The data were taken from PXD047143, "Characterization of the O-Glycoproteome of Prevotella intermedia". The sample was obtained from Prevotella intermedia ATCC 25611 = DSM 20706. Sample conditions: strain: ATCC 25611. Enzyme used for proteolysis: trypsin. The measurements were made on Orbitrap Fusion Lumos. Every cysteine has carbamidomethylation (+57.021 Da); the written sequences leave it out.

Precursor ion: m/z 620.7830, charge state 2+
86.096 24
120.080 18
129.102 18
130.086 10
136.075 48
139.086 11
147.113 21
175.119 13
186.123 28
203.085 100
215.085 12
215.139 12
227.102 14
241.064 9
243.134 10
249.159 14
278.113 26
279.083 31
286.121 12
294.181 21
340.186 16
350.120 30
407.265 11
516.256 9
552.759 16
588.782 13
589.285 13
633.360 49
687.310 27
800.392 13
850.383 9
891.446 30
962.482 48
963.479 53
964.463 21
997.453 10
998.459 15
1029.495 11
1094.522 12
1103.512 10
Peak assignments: 86.096 (Imm-L/I), 120.080 (Imm-F), 129.102 (y1-H2O), 130.086 (y1-NH3), 147.113 (y1), 215.085 (b2-CH4SO), 279.083 (b2), 286.121 (b3-CH4SO), 294.181 (y2), 340.186 (PEL internal), 350.120 (b3), 407.265 (y3), 588.782 (precursor-CH4SO²⁺), 589.285 (precursor-CH4SO²⁺+i), 633.360 (y5), 891.446 (y7), 962.482 (y8), 963.479 (y8+i)
Likeliest peptide: M(ox)MAEEPELFK
Posterior probability: 55%
Other possibilities: MM(ox)AEEPELFK, 40%
The site of the modification is ambiguous.